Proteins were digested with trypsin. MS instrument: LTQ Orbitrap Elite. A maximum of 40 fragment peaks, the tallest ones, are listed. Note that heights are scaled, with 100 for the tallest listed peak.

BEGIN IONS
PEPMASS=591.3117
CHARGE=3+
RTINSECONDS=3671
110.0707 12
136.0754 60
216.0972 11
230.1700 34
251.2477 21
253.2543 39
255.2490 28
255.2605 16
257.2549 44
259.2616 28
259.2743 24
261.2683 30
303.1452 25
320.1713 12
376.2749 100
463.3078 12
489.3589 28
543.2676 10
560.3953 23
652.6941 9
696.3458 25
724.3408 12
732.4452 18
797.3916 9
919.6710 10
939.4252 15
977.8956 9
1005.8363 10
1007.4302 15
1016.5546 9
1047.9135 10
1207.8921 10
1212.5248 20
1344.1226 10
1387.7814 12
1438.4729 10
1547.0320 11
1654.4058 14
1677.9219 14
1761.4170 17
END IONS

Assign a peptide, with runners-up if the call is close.
YRPGSYTNTGDAIK(tmt)
Est. probability: 99%

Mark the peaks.
376.2749 y1, 489.3589 y2, 560.3953 y3, 732.4452 y5, 320.1713 b2, 724.3408 b6, 939.4252 b8, 1212.5248 b11, 303.1452 b2-NH3, 543.2676 b5-H2O, 696.3458 a6, 136.0754 immonium Y, 230.1700 cleaved tag